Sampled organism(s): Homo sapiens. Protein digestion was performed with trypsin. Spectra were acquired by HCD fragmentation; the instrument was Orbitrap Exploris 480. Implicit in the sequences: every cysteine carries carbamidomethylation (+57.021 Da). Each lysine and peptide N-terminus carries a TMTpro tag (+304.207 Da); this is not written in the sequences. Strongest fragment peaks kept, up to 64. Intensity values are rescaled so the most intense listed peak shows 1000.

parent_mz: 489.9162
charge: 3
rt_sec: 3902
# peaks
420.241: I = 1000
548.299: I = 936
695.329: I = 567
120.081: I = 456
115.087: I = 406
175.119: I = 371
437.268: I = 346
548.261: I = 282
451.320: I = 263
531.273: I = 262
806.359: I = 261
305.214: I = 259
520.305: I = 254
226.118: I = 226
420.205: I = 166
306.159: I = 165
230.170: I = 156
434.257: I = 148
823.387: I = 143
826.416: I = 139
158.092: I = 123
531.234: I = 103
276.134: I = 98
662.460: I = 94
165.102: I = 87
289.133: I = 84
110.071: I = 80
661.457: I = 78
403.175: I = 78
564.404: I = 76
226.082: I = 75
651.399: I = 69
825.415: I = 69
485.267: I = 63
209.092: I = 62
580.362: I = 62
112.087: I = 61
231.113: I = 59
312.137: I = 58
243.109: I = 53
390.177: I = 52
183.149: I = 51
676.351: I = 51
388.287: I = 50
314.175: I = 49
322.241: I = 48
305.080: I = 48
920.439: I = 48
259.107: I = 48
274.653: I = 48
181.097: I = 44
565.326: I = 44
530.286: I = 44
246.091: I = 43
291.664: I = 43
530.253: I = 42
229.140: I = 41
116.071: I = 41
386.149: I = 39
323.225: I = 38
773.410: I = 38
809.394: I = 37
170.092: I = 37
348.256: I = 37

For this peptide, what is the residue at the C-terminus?
It is arginine (R).

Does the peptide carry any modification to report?
The answer is no.

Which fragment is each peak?
m/z 175.119: y1
m/z 306.159: y2
m/z 420.205: y3
m/z 548.261: y4
m/z 695.329: y5
m/z 823.387: y6
m/z 920.439: y7
m/z 420.241: b1
m/z 548.299: b2
m/z 773.410: b4
m/z 158.092: y1-NH3
m/z 289.133: y2-NH3
m/z 403.175: y3-NH3
m/z 530.253: y4-H2O
m/z 531.234: y4-NH3
m/z 806.359: y6-NH3
m/z 530.286: b2-H2O
m/z 531.273: b2-NH3
m/z 520.305: a2
m/z 226.118: internal QP
m/z 243.109: internal QN
m/z 246.091: internal NM
m/z 276.134: internal QF
m/z 390.177: internal FQN
m/z 112.087: immonium R-NH3
m/z 120.081: immonium F
m/z 305.214: intact tag

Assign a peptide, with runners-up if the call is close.
* DQPQFQNMR (confidence 99%)